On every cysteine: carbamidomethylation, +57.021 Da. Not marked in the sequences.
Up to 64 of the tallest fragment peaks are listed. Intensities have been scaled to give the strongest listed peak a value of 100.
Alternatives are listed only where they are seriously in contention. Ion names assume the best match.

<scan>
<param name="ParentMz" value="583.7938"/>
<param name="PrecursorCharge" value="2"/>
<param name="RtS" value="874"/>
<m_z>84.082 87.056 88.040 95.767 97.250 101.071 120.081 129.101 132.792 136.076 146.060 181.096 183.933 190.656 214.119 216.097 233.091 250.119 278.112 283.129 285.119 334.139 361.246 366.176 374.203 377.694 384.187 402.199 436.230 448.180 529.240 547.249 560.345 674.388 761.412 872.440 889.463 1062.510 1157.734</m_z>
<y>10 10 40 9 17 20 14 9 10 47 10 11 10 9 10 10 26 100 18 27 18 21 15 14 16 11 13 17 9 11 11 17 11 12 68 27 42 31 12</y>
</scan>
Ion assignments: y3 +TIK at 361.246 | y5 +AQ at 560.345 | y6 +N at 674.388 | y7 +S at 761.412 | y8 +Q at 889.463 | b2 +NY at 278.112 | y1-H2O at 129.101 | y8-NH3 at 872.440 | y8-H2O(2+) at 436.230 | a1 at 87.056 | a2 at 250.119 | internal QS at 216.097 | imm(K-NH3) at 84.082 | imm(Q) at 101.071 | imm(Y) at 136.076
Best hit: NYQSNAQTIK 99%
Precursor mass error: +0.3 ppm

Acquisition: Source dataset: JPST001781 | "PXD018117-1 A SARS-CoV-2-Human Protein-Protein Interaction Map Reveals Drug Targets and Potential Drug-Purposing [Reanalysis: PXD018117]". Affinity-purification mass spectrometry was used to map physical interactions between 26 SARS-CoV-2 proteins, used as baits, and human host proteins in cultured human cells, to find druggable host factors. Tagged SARS-CoV-2 proteins expressed in human cells, affinity purified with interacting host proteins, digested and analysed by LC-MS/MS on a Q Exactive Plus; results processed with MaxQuant. The protein sample was treated with trypsin for digestion. The measurements were made on Q Exactive Plus.